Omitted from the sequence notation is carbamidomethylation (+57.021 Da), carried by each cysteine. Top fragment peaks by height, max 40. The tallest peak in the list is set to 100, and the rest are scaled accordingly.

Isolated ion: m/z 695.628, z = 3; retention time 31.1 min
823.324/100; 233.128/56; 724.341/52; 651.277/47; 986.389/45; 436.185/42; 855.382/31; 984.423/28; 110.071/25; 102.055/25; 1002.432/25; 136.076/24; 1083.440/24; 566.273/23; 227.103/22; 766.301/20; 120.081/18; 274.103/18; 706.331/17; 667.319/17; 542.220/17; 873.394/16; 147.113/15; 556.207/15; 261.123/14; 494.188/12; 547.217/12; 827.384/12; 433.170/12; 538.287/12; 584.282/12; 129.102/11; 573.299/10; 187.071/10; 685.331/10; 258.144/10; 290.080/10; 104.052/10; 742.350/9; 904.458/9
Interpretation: EGFIHTGMEPYGDSQCEK
Conf.: very strong
Next best: none found
Calculated mass: 2083.8615 Da | Intensity explained: 88% | Bonds covered: 12 of 17
Peak annotations: 147.11 = y1, 436.19 = y3, 651.28 = y5, 766.30 = y6, 823.32 = y7, 986.39 = y8, 1083.44 = y9, 542.22 = y9++, 187.07 = b2, 584.28 = b5, 685.33 = b6, 742.35 = b7, 873.39 = b8, 1002.43 = b9, 129.10 = y1-H2O, 258.14 = y2-H2O, 547.22 = y4-NH3, 566.27 = b5-H2O, 667.32 = b6-H2O, 724.34 = b7-H2O, 855.38 = b8-H2O, 984.42 = b9-H2O, 102.06 = a1, 227.10 = internal EP, 233.13 = internal PY-CO, 261.12 = internal PY, 290.08 = internal CE, 433.17 = internal PYGD, 104.05 = Imm-M, 110.07 = Imm-H, 120.08 = Imm-F, 136.08 = Imm-Y

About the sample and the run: Conditions of this sample: run type: standard. Fragmentation = HCD. Origin: chemical peptide synthesis.